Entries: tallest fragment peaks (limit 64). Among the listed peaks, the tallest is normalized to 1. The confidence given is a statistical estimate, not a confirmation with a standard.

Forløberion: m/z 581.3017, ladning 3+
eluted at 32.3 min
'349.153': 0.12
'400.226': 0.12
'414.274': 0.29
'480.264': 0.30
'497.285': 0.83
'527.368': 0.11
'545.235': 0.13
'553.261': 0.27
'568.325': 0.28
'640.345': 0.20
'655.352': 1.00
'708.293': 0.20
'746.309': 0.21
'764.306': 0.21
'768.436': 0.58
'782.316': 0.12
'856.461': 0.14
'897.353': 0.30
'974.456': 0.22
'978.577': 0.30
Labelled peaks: y6 655.352, y4 497.285, y7 768.436, y9 978.577, y4-NH3 480.264, y5 568.325, b10 974.456, b8-H2O 746.309, b8 764.306, y3 400.226, b3 349.153
Candidates:
1. NAYGSPSSPLLSAPPQR [90%]
Modified residues: none | Monoisotopic mass: 1740.8795 Da | Mass error: +2.2 ppm | Backbone bonds with an ion: 7 of 16 | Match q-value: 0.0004 | Observed mass: 1740.883 Da

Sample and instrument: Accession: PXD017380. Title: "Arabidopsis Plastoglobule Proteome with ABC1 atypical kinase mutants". The analysed material came from Arabidopsis thaliana. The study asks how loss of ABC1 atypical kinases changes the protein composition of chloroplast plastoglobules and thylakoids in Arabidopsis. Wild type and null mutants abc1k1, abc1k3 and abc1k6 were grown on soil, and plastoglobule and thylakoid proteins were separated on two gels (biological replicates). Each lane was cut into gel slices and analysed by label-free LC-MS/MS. Experimental condition: strain: Col-0; time: 2.5 weeks growth; medium: soil, 16 hour photoperiod. The enzyme used for digestion was trypsin. The spectra were recorded on Q Exactive.